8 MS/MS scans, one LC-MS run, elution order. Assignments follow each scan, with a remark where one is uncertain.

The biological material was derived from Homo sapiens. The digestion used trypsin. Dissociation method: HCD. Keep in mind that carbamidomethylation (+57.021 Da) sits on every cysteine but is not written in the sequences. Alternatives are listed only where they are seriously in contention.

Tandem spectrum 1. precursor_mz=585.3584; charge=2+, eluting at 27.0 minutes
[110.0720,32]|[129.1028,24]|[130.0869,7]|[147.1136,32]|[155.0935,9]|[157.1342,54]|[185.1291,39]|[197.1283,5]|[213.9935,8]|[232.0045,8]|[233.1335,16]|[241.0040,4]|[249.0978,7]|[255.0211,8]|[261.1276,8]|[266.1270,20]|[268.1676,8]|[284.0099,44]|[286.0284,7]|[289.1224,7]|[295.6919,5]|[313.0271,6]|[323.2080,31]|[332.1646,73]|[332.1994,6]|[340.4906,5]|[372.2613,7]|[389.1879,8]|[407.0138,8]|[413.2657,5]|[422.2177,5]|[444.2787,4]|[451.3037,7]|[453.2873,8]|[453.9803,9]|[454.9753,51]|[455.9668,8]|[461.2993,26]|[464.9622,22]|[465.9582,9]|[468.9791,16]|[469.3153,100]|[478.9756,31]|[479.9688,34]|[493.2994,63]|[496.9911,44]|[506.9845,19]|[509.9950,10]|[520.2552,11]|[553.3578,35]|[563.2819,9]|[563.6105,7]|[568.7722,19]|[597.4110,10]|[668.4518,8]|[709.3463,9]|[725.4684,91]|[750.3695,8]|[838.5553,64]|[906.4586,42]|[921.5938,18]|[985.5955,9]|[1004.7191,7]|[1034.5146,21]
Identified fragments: 147.1136: y1 +K, 372.2613: y3 +PK, 469.3153: y4 +P, 597.4110: y5 +K, 668.4518: y6 +A, 725.4684: y7 +G, 838.5553: y8 +L, 985.5955: y9 +M[Oxidation], 493.2994: y9^2+, 185.1291: b2 +AI, 332.1646: b3 +M[Oxidation], 129.1028: y1-18, 130.0869: y1-17, 451.3037: y4-18, 921.5938: y9-64, 461.2993: y9-64^2+, 268.1676: b3-64, 157.1342: a2, 553.3578: precursor-64^2+, 233.1335: internal IM[Oxidation]-28, 261.1276: internal IM[Oxidation], 323.2080: internal KPP, 389.1879: internal M[Oxidation]LGA
Peptide: AIM[Oxidation]LGAKPPKK
P(correct): 99%
Calculated mass: 1168.7002 Da
Intensity explained: 55%
Bond coverage: 8 of 10

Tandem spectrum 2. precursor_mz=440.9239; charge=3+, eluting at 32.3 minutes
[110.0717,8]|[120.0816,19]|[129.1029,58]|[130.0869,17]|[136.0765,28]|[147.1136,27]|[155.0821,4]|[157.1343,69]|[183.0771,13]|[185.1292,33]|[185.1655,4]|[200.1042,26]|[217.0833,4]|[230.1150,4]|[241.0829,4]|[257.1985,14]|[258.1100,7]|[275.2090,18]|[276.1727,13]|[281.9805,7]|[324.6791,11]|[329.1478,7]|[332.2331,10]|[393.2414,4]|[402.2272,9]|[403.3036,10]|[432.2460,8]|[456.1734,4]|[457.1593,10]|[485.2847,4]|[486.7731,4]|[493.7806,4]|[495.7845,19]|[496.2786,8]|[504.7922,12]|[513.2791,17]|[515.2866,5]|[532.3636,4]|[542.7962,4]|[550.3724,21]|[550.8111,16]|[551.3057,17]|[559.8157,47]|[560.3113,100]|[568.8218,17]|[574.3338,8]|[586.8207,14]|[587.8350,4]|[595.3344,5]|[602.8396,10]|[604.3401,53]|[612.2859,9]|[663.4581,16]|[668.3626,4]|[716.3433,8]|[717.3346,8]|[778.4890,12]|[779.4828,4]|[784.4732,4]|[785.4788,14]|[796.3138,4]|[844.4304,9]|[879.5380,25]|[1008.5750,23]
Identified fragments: 147.1136: y1 +K, 275.2090: y2 +K, 403.3036: y3 +K, 550.3724: y4 +F, 663.4581: y5 +I, 332.2331: y5^2+, 778.4890: y6 +D, 879.5380: y7 +T, 1008.5750: y8 +E, 504.7922: y8^2+, 568.8218: y9^2+ +Q, 604.3401: y10^2+ +A, 185.1292: b2 +LA, 587.8350: b10^2+, 129.1029: y1-18, 130.0869: y1-17, 257.1985: y2-18, 532.3636: y4-18, 495.7845: y8-18^2+, 496.2786: y8-17^2+, 559.8157: y9-18^2+, 560.3113: y9-17^2+, 595.3344: y10-18^2+, 157.1343: a2, 200.1042: internal AQ, 217.0833: internal TD, 230.1150: internal QE-28, 258.1100: internal QE, 276.1727: internal FK, 329.1478: internal AQE, 120.0816: Imm-F
Peptide: LAQETDIFKKK
P(correct): 99%
Calculated mass: 1319.7449 Da
Intensity explained: 72%
Bond coverage: 10 of 10

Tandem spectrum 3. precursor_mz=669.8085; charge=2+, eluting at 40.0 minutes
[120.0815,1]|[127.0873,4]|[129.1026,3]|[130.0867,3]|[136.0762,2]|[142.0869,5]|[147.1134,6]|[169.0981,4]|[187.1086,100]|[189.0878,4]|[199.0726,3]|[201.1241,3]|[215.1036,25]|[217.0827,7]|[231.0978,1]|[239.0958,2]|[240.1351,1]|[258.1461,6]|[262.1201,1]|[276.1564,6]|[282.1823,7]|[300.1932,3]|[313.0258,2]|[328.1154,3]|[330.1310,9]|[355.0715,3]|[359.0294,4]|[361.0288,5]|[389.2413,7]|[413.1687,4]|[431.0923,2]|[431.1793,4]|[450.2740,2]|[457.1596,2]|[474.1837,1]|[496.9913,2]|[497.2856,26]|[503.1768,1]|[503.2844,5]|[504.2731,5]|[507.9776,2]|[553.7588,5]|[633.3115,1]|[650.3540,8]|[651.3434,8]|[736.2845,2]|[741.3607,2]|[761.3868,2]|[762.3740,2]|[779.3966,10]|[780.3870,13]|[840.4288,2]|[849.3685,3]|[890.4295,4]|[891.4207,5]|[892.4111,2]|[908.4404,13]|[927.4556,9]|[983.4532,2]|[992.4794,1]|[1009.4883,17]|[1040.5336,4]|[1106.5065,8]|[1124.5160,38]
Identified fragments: 147.1134: y1 +K, 276.1564: y2 +E, 389.2413: y3 +L, 503.2844: y4 +N, 650.3540: y5 +F, 779.3966: y6 +E, 908.4404: y7 +Q[Deamidated], 1009.4883: y8 +T, 1124.5160: y9 +D, 215.1036: b2 +DV, 330.1310: b3 +D, 431.1793: b4 +T, 129.1026: y1-18, 130.0867: y1-17, 258.1461: y2-18, 761.3868: y6-18, 762.3740: y6-17, 890.4295: y7-18, 891.4207: y7-17, 1106.5065: y9-18, 553.7588: y9-18^2+, 413.1687: b4-18, 187.1086: a2, 189.0878: internal DT-28, 199.0726: internal DT-18, 217.0827: internal DT, 231.0978: internal TQ[Deamidated], 262.1201: internal FN, 120.0815: Imm-F
Peptide: DVDTQ[Deamidated]EFNLEK
P(correct): 80%
Next best: DVDTQEFN[Deamidated]LEK 20%
The site of the modification is ambiguous.

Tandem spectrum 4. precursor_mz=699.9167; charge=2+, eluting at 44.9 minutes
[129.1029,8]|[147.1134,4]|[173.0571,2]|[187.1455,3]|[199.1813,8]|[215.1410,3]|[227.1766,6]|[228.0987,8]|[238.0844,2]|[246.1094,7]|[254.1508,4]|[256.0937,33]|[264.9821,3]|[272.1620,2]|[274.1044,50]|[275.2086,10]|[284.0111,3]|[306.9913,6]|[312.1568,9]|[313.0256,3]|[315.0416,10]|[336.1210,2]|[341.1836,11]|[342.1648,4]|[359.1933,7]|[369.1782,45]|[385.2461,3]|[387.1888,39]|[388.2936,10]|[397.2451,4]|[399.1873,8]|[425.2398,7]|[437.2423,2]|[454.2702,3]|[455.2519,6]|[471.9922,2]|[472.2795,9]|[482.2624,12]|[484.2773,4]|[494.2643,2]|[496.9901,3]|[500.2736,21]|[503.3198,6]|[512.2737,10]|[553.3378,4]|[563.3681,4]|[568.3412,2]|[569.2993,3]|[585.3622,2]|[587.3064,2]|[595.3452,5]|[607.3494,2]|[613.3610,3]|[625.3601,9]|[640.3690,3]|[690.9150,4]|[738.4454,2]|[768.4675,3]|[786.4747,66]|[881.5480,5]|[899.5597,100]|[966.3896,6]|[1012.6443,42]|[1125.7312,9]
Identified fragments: 147.1134: y1 +K, 275.2086: y2 +K, 388.2936: y3 +I, 503.3198: y4 +D, 786.4747: y7 +SPV, 899.5597: y8 +L, 1012.6443: y9 +I, 1125.7312: y10 +L, 563.3681: y10^2+, 173.0571: b2 +N[Deamidated]G, 274.1044: b3 +T, 387.1888: b4 +L, 500.2736: b5 +I, 613.3610: b6 +L, 129.1029: y1-18, 585.3622: y5-17, 768.4675: y7-18, 881.5480: y8-18, 256.0937: b3-18, 369.1782: b4-18, 482.2624: b5-18, 595.3452: b6-18, 246.1094: a3, 359.1933: a4, 472.2795: a5, 690.9150: precursor-18^2+, 187.1455: internal TL-28, 199.1813: internal LI-28, 215.1410: internal TL, 227.1766: internal LI, 254.1508: internal GTL-18, 272.1620: internal GTL, 312.1568: internal PVD, 385.2461: internal GTLI, 397.2451: internal LSPV, 399.1873: internal SPVD, 425.2398: internal PVDI, 553.3378: internal PVDIK
Peptide: N[Deamidated]GTLILSPVDIKK
P(correct): 99%
Calculated mass: 1397.8130 Da
Intensity explained: 83%
Bond coverage: 9 of 12

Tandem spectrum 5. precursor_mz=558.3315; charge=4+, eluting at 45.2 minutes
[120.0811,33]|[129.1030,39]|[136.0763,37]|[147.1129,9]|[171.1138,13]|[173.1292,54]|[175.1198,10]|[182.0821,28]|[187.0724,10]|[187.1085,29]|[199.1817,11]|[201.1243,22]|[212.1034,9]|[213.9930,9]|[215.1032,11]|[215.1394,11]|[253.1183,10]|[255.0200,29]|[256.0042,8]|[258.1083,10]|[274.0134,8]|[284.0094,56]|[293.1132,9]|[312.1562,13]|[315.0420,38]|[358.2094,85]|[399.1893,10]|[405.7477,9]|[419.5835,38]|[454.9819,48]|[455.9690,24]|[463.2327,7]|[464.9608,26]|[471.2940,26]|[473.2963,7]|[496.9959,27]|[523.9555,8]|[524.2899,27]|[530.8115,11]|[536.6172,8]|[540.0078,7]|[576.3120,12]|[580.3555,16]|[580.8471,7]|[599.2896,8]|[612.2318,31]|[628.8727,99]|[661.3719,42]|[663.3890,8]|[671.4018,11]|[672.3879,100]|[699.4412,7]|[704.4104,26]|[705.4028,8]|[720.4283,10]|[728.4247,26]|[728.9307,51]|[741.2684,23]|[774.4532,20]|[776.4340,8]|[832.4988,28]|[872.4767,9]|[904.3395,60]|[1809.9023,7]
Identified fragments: 175.1198: y1 +R, 463.2327: y4 +NSS, 576.3120: y5 +I, 704.4104: y6 +K, 832.4988: y7 +K, 473.2963: y8^2+ +I, 530.8115: y9^2+ +D, 628.8727: y11^2+ +PV, 419.5835: y11^3+, 672.3879: y12^2+ +S, 728.9307: y13^2+ +L, 661.3719: b6, 774.4532: b7 +I, 663.3890: y12-18^2+, 312.1562: internal PVD, 399.1893: internal SPVD, 120.0811: Imm-F
Peptide: FKNGTLILSPVDIKKINSSR
P(correct): 99%
Calculated mass: 2229.2845 Da
Intensity explained: 34%
Bond coverage: 11 of 19

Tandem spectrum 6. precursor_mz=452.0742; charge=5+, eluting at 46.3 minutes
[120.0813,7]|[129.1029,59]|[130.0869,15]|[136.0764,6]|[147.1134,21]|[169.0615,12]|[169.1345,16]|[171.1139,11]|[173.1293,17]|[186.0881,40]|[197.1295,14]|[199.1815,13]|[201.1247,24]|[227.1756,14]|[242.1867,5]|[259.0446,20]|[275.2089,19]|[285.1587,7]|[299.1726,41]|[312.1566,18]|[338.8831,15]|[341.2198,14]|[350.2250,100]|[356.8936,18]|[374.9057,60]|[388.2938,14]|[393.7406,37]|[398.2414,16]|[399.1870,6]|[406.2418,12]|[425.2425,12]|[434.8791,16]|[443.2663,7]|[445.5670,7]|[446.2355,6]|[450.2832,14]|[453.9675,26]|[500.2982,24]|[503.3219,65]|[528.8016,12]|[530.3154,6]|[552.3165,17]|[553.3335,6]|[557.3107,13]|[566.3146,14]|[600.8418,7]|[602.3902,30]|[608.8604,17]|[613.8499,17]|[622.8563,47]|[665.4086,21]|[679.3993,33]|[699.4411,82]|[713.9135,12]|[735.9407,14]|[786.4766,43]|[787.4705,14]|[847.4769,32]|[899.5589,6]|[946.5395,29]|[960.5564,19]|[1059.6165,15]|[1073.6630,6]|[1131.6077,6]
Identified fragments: 147.1134: y1 +K, 275.2089: y2 +K, 388.2938: y3 +I, 503.3219: y4 +D, 602.3902: y5 +V, 699.4411: y6 +P, 350.2250: y6^2+, 786.4766: y7 +S, 393.7406: y7^2+, 899.5589: y8 +L, 450.2832: y8^2+, 171.1139: b2 +IG, 299.1726: b3 +Q, 398.2414: b4 +V, 566.3146: b11^2+, 622.8563: b12^2+ +L, 679.3993: b13^2+ +I, 735.9407: b14^2+ +L, 129.1029: y1-18, 130.0869: y1-17, 341.2198: y6-18^2+, 557.3107: b11-18^2+, 613.8499: b12-18^2+, 169.1345: internal PV-28, 173.1293: internal LS-28, 186.0881: internal GQ, 197.1295: internal PV, 199.1815: internal LI-28, 201.1247: internal LS, 227.1756: internal LI, 242.1867: internal IK, 285.1587: internal GQV, 312.1566: internal PVD, 399.1870: internal SPVD, 425.2425: internal PVDI, 553.3335: internal PVDIK, 120.0813: Imm-F
Peptide: IGQVGKFKN[Deamidated]GTLILSPVDIKK
P(correct): 99%
Calculated mass: 2255.3253 Da
Intensity explained: 68%
Bond coverage: 13 of 20

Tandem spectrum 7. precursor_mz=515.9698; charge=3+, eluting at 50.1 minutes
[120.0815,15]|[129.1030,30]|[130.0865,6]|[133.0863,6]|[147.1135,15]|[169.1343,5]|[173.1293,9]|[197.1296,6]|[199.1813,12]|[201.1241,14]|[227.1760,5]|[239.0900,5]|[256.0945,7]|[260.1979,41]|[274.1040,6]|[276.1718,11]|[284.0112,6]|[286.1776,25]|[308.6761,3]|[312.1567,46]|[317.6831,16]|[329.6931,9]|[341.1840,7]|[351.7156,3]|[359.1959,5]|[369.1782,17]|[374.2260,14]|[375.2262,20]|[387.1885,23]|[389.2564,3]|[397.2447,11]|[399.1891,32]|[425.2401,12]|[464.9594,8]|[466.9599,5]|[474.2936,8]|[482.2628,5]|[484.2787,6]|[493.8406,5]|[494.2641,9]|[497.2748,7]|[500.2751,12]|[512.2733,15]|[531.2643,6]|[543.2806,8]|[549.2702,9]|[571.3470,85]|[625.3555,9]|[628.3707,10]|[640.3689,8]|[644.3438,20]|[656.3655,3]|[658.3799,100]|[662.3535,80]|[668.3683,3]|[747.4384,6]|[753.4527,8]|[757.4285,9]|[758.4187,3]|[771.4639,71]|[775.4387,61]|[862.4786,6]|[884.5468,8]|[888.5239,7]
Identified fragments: 147.1135: y1 +K, 260.1979: y2 +I, 375.2262: y3 +D, 474.2936: y4 +V, 571.3470: y5 +P, 286.1776: y5^2+, 658.3799: y6 +S, 329.6931: y6^2+, 771.4639: y7 +L, 884.5468: y8 +I, 276.1718: b2 +FK, 549.2702: b5 +N[Deamidated]GT, 662.3535: b6 +L, 775.4387: b7 +I, 888.5239: b8 +L, 129.1030: y1-18, 130.0865: y1-17, 640.3689: y6-18, 753.4527: y7-18, 644.3438: b6-18, 757.4285: b7-18, 758.4187: b7-17, 747.4384: a7, 169.1343: internal PV-28, 173.1293: internal LS-28, 197.1296: internal PV, 199.1813: internal LI-28, 201.1241: internal LS, 227.1760: internal LI, 256.0945: internal N[Deamidated]GT-18, 274.1040: internal N[Deamidated]GT, 312.1567: internal PVD, 387.1885: internal N[Deamidated]GTL, 397.2447: internal LSPV, 399.1891: internal SPVD, 425.2401: internal PVDI, 120.0815: Imm-F
Peptide: FKN[Deamidated]GTLILSPVDIK
P(correct): 99%
Calculated mass: 1544.8814 Da
Intensity explained: 81%
Bond coverage: 10 of 13

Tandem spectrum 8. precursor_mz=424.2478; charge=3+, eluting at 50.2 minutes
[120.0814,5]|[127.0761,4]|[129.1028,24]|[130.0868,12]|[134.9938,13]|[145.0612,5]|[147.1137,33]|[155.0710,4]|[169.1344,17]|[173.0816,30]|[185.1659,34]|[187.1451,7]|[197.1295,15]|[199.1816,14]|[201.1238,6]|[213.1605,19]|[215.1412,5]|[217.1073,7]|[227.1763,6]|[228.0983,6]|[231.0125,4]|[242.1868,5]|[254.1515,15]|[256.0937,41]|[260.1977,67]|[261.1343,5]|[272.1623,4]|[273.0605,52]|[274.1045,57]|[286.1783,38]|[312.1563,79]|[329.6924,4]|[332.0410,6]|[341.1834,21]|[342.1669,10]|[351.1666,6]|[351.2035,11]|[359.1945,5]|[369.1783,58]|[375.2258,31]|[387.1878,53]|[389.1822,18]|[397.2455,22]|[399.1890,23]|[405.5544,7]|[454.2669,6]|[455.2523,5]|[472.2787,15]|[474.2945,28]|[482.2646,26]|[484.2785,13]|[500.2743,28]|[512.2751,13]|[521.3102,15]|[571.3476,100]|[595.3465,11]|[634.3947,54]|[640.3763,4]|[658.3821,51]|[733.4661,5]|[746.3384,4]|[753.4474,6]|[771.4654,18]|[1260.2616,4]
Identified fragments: 147.1137: y1 +K, 260.1977: y2 +I, 375.2258: y3 +D, 474.2945: y4 +V, 571.3476: y5 +P, 286.1783: y5^2+, 658.3821: y6 +S, 329.6924: y6^2+, 771.4654: y7 +L, 274.1045: b3 +N[Deamidated]GT, 387.1878: b4 +L, 500.2743: b5 +I, 129.1028: y1-18, 130.0868: y1-17, 242.1868: y2-18, 753.4474: y7-18, 256.0937: b3-18, 369.1783: b4-18, 482.2646: b5-18, 595.3465: b6-18, 145.0612: a2, 359.1945: a4, 472.2787: a5, 169.1344: internal PV-28, 187.1451: internal TL-28, 197.1295: internal PV, 199.1816: internal LI-28, 201.1238: internal LS, 215.1412: internal TL, 227.1763: internal LI, 254.1515: internal GTL-18, 272.1623: internal GTL, 312.1563: internal PVD, 397.2455: internal LSPV, 399.1890: internal SPVD
Peptide: N[Deamidated]GTLILSPVDIK
P(correct): 99%
Calculated mass: 1269.7180 Da
Intensity explained: 71%
Bond coverage: 9 of 11